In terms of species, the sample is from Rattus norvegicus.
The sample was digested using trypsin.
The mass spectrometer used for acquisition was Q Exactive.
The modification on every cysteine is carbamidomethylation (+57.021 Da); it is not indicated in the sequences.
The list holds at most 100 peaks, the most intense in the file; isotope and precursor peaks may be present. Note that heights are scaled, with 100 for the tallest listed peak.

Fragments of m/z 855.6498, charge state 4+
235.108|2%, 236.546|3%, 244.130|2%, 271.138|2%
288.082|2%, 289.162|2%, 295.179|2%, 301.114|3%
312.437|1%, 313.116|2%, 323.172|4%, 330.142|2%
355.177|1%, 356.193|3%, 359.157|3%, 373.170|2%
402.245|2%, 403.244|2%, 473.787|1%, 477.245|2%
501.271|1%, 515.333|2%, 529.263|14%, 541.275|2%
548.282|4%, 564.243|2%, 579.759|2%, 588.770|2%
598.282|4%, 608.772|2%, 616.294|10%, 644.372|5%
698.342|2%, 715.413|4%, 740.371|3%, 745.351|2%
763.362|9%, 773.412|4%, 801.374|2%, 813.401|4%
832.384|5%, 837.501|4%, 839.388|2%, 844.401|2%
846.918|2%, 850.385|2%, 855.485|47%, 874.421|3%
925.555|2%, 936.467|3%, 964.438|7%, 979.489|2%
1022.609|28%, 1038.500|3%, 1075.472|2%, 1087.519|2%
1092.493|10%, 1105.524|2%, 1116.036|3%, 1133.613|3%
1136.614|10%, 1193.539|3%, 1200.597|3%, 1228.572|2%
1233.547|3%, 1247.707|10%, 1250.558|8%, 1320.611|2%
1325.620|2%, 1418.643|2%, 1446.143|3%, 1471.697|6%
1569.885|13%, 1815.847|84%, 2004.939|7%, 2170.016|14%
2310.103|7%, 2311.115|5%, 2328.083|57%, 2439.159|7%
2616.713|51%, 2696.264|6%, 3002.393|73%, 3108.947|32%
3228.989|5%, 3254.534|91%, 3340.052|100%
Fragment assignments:
ion	m/z
y15	1815.847
y20	2328.083
y18	2170.016
b5	529.263
b6	616.294
b10	1092.493
b7	763.362
b12	1250.558
y21-NH3	2439.159
y20-H2O	2310.103
b9	964.438
y11	1471.697
y20-H2O 13C	2311.115
y5	644.372
b8-H2O	832.384
b6-H2O	598.282
y6	773.412
y25++	1446.143
b12-NH3	1233.547
b3	359.157
y7	936.467
b11	1193.539
y9	1200.597
y19-NH3++	1105.524
y13++	844.401
y4	515.333
internal-SNQ	330.142
b11-NH3++	588.770
y21++	1228.572
y23-NH3++	1320.611
b14	1418.643
internal-DDG	288.082
y2	289.162
b7-H2O	745.351
internal-DGIS	373.170
y3	402.245
b10-NH3	1075.472
internal-ERDY	564.243
b8	850.385
b2	244.130
internal-PAW	355.177
Peptide: KDDGISFSNQTGPAWAGSERDYTYEELLNR - almost certain
Chemical formula: C148H219N41O53
Theoretical neutral mass: 3418.5702 Da
Share of listed intensity explained: 36%
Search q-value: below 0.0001
Protein match: Eukaryotic translation initiation factor 2 subunit 2 (Eif2s2, A6KI11)
Position in protein: 153-182
Species: Rattus norvegicus
Observed mass: 3418.570 Da
Order not shown by the fragments: K1-D2, G4-I5, P13-A14, A16-G17, S18-E19, R20-D21, Y22-T23, N29-R30
Probable second peptide in the scan: GAAAAAAGQAGTVPPGAPGAPPLPGMAIVK/3 at m/z 856.13, with b4 271.138, b8 541.275, y7 715.413, b10 740.371, y9 925.555, y10 1022.609, y13 1247.707, y17 1569.885